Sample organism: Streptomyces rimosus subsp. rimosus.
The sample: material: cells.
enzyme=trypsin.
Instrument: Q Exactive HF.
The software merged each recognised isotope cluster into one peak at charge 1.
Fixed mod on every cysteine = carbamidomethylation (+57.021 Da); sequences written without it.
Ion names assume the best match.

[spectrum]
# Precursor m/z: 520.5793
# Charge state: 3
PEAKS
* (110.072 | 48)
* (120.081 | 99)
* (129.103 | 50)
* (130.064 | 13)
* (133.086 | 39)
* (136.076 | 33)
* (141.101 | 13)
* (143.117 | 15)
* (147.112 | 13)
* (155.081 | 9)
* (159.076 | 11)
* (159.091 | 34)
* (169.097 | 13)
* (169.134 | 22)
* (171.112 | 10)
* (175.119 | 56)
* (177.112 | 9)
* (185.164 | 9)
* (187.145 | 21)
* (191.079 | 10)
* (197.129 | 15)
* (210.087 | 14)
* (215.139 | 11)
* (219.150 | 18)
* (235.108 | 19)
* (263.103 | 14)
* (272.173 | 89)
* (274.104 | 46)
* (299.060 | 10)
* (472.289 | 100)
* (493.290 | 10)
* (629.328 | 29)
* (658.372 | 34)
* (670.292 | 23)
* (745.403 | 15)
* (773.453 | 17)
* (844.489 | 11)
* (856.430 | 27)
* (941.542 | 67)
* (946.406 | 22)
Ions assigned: 175.119 [y1] | 272.173 [y2] | 670.292 [b5] | 946.406 [b7] | 120.081 [immonium F] | 159.091 [immonium W]
Interpretation: DRPWDFEVAGDPR, probability 0.90
Precursor error: -0.2 ppm
Bond coverage: 4 of 12
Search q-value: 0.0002
Protein match: glycerophosphodiester phosphodiesterase (glpQ3, A0ABY3ZBL2)
Position in protein: 255-267
Species: Streptomyces rimosus